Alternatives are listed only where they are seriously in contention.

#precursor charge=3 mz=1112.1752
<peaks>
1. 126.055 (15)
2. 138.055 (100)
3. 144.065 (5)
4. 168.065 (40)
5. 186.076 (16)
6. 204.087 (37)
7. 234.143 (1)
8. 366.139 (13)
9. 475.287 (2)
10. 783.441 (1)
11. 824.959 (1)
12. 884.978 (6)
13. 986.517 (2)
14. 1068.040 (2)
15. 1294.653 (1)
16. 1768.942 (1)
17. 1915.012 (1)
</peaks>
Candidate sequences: unidentified

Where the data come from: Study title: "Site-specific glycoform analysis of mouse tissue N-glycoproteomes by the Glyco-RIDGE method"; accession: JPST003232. This one is from Mus musculus. Experimental condition: material: stomach. Peptides were generated by digestion with trypsin. Acquisition instrument: LTQ Orbitrap Velos.